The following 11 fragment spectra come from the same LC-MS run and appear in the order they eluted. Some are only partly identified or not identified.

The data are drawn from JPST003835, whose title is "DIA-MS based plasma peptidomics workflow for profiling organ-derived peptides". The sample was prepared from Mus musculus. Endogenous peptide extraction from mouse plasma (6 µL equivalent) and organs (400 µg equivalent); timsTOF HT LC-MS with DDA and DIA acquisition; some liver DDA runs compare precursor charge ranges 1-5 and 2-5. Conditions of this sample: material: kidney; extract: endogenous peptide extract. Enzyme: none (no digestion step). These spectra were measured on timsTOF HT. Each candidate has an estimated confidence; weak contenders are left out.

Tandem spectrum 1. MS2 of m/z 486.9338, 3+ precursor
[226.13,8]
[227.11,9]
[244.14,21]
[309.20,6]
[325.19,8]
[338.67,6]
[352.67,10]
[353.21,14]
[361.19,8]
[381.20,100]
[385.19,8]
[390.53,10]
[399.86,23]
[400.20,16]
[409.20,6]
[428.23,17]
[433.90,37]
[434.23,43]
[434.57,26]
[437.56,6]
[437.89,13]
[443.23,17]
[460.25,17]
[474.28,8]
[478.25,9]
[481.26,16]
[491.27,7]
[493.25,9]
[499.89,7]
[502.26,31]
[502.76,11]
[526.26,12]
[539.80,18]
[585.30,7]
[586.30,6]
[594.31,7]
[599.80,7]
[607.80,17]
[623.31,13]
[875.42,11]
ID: SRHPPENGKPNIL (confidence 99%)
Modifications: none; Share of listed intensity explained: 57%; Species: Mus musculus; Stretches of unproven order: S1-R2, P5-E6, N7-G8, P10-N11
Ions assigned: 381.20 b3; 434.23 y8-NH3^2; 502.26 b9^2; 244.14 b2; 539.80 y10^2; 607.80 b11^2; 481.26 precursor-NH3^3; 353.21 a3; 623.31 internal PPENGK; 526.26 internal PENGK; 875.42 b8; 352.67 b6^2; 227.11 b2-NH3; 478.25 b4; 493.25 b9-H2O^2; 325.19 internal PNI; 226.13 b2-H2O; 491.27 y9^2

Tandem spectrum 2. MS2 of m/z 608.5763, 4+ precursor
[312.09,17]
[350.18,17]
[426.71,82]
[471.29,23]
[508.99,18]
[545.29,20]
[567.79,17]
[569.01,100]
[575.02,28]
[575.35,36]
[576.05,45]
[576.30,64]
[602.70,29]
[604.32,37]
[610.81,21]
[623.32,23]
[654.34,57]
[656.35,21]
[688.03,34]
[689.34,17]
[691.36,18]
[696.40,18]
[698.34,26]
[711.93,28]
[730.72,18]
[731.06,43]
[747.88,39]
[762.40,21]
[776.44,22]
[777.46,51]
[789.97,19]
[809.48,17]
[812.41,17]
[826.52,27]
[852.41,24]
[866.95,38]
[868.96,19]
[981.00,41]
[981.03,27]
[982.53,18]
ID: IQKTPQIQVYSRHPPENGKPN (confidence 90%)
Modifications: none; Share of listed intensity explained: 35%; Species: Mus musculus; Stretches of unproven order: I1-Q2, P5-Q6, Y10-H13, P14-N21
Ions assigned: 426.71 y8^2; 654.34 y17^3; 981.00 y17^2; 747.88 y13^2; 604.32 precursor-NH3^4; 688.03 y18^3; 698.34 y12^2; 852.41 y8; 471.29 b4; 696.40 b6; 730.72 y19^3; 809.48 b7; 689.34 y12-H2O^2

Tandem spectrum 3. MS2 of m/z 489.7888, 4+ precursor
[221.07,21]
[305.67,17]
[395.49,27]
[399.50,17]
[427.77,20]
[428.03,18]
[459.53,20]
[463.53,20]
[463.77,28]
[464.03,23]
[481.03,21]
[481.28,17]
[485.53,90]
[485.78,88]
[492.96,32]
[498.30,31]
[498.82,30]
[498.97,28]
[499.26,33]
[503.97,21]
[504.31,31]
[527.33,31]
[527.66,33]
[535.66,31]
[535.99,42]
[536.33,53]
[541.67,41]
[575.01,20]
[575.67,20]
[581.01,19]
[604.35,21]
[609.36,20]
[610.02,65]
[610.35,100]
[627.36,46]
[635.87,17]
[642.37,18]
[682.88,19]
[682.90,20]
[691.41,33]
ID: KNRIDIANTRAKKLIDS (confidence 90%)
Modifications: none; Share of listed intensity explained: 44%; Species: Mus musculus; Stretches of unproven order: N2-D5, I6-K12, I15-S17
Ions assigned: 610.35 y16^3 isotope; 485.53 precursor-NH3^4; 485.78 precursor-NH3^4 isotope; 610.02 y16^3; 627.36 b5; 541.67 b14^3; 691.41 b12^2; 499.26 internal NRID; 504.31 b13^3 isotope; 503.97 b13^3; 305.67 b5-NH3^2

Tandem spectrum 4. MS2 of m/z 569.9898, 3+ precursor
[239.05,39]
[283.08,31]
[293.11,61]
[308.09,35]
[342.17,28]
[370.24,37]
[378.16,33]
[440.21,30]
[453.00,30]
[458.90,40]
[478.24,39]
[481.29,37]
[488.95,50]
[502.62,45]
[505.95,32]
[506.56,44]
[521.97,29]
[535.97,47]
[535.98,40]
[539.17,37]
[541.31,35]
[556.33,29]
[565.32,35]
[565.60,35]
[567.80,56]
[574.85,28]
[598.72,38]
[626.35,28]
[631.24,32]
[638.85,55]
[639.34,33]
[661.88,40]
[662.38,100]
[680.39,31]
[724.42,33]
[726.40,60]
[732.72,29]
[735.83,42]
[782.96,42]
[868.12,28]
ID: SGLQAGLKQSHLNKAVG (confidence 60%)
Ions assigned: 661.88 y13^2; 541.31 y10^2; 440.21 b5-NH3; 521.97 y15^3; 626.35 y12^2

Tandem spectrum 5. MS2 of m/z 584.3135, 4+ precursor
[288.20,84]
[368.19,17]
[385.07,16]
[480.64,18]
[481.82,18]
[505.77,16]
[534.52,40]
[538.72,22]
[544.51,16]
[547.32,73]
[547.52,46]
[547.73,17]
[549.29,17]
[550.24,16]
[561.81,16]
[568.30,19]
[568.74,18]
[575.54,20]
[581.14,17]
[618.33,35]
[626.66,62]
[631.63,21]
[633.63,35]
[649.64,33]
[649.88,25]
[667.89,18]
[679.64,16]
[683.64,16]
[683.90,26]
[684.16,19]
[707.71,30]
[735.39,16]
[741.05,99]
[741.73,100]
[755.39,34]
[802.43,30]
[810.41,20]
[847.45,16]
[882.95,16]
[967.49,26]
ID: ITELLQQKQNQYTKTNDIR (confidence 90%)
Modifications: none; Share of listed intensity explained: 30%; Species: Mus musculus; Stretches of unproven order: T2-L4, Q6-Q11, T13-K14, T15-D17, I18-R19
Ions assigned: 741.05 y18^3; 288.20 y2; 626.66 y15^3; 618.33 y5; 810.41 y13-NH3^2; 847.45 y7; 882.95 y14^2; 505.77 y8^2; 735.39 b12-H2O^2

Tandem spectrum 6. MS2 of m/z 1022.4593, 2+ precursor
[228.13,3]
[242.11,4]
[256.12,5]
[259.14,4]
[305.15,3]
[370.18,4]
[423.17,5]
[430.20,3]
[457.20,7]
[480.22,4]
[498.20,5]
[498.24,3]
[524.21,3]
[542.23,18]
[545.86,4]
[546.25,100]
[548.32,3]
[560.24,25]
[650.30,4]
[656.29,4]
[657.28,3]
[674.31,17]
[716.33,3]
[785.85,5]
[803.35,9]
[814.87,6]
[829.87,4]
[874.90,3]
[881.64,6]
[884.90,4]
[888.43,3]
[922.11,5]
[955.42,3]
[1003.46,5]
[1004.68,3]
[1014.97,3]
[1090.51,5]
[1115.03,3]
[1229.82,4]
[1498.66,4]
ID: EMPTTPPAESSIEQPGSQSA (confidence 90%)
Modifications: none; Share of listed intensity explained: 65%; Species: Mus musculus; Stretches of unproven order: E1-T5, P7-E9, S11-I12, P15-S17, Q18-A20
Ions assigned: 546.25 y6; 560.24 b5; 542.23 b5-H2O; 674.31 y7; 803.35 y8; 457.20 internal PGSQS; 1090.51 y11; 1003.46 y10; 1498.66 b14; 656.29 y7-H2O; 657.28 b6; 305.15 y3

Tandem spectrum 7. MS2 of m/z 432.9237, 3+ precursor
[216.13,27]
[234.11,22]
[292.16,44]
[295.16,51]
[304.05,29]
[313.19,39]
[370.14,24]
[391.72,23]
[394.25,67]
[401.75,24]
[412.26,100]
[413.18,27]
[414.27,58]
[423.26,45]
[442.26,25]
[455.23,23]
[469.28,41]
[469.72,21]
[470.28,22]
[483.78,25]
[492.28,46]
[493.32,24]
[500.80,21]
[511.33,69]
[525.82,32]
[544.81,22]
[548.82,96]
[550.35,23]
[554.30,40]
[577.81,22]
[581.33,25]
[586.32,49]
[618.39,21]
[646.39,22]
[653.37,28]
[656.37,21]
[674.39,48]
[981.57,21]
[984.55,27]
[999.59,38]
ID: TVPSKVVYKYI (confidence 99%)
Modifications: none; Share of listed intensity explained: 41%; Species: Mus musculus; Stretches of unproven order: T1-V2, S4-V7, K9-I11
Ions assigned: 412.26 internal VPSK; 548.82 y9^2; 511.33 internal PSKVV; 414.27 internal SKVV; 586.32 y4; 674.39 internal PSKVVY; 423.26 y3; 554.30 internal VYKY; 313.19 internal PSK; 999.59 y8

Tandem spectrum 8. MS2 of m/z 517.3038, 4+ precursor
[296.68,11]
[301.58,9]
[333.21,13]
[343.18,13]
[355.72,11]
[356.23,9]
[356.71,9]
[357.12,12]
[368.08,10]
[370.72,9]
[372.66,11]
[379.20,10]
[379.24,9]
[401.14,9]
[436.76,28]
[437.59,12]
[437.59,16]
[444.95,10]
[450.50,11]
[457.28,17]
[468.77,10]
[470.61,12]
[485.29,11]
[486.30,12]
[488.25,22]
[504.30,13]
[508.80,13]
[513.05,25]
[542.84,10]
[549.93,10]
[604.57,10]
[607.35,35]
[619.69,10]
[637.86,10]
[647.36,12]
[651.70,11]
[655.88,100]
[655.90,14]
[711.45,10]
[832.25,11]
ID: EAKKWLPELVDRAKNLR (confidence 90%)
Modifications: none; Share of listed intensity explained: 45%; Species: Mus musculus; Stretches of unproven order: E1-K4, W5-L6, R12-R17
Ions assigned: 655.88 y11^2; 607.35 y10^2; 436.76 y7^2; 513.05 precursor-NH3^4; 457.28 b4; 647.36 y11-NH3^2; 437.59 y11^3; 486.30 y8^2; 542.84 y9^2; 379.24 y6^2; 356.23 internal KNL

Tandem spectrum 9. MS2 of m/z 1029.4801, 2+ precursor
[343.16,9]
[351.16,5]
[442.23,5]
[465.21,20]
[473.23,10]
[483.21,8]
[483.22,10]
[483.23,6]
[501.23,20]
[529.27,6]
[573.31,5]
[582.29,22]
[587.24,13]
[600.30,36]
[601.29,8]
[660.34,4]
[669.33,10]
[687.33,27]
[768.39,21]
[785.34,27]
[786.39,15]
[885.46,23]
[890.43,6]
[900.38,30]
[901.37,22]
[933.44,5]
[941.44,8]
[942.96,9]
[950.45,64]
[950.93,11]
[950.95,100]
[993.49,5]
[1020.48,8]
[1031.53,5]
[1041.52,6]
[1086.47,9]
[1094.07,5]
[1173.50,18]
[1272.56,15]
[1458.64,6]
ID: SAPSSAVSVVSSVDPTHASDTG (confidence 99%)
Modifications: none; Share of listed intensity explained: 79%; Species: Mus musculus; Stretches of unproven order: S1-A2, P3-S4, S5-A6, S12-V13, P15-T16, H17-D20, T21-G22
Ions assigned: 950.95 y20^2 isotope; 950.45 y20^2; 600.30 b7; 900.38 y9; 687.33 b8; 785.34 y8; 885.46 b10; 582.29 b7-H2O; 768.39 b9-H2O; 501.23 b6; 1173.50 y12; 786.39 b9; 1272.56 y13; 587.24 y6; 473.23 a6; 669.33 b8-H2O; 483.22 b6-H2O; 343.16 b4; 1086.47 y11; 941.44 b20^2; 1020.48 precursor-H2O^2; 1041.52 b12-H2O; 442.23 internal PSSAV

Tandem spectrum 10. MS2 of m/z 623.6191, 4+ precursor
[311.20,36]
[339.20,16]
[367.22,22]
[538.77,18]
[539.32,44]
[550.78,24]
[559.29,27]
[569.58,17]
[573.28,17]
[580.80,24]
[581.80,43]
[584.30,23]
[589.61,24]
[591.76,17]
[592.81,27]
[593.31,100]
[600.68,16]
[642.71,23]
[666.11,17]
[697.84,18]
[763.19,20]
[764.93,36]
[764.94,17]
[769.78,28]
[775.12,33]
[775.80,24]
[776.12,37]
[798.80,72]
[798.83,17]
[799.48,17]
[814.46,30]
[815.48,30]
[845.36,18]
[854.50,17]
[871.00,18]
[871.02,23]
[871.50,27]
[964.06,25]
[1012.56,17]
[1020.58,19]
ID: PAGILNGKLVSAQIRDRLKNQVT (confidence 90%)
Modifications: none; Share of listed intensity explained: 31%; Species: Mus musculus; Stretches of unproven order: G3-I4, G7-K8, S11-T23
Ions assigned: 798.80 y22^3; 311.20 a4; 764.93 y13^2; 775.12 y21^3; 814.46 y14^2; 871.50 y15^2 isotope; 642.71 y17^3; 367.22 b8-H2O^2; 1020.58 y18^2; 871.00 y15^2; 339.20 b4

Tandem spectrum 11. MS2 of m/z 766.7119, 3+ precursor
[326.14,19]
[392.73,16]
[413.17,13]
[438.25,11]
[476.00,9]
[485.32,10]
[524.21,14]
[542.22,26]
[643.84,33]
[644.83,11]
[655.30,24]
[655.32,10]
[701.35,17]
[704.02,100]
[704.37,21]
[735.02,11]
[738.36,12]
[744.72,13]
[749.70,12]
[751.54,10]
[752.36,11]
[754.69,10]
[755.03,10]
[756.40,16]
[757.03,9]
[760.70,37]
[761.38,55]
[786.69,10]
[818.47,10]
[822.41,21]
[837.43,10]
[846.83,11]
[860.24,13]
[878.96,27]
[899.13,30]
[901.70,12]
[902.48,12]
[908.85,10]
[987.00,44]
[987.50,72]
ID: STHSELLEDYYQSGRMLLR (confidence 90%)
Modifications: none; Share of listed intensity explained: 54%; Species: Mus musculus; Stretches of unproven order: S1-T2, L7-E8, Y10-R19
Ions assigned: 704.02 y17^3; 987.50 y16^2 isotope; 987.00 y16^2; 760.70 precursor-H2O^3; 643.84 y10^2; 878.96 y14^2; 542.22 b5; 655.30 b6; 822.41 y13^2; 326.14 b3; 701.35 y11^2; 524.21 b5-H2O; 413.17 b4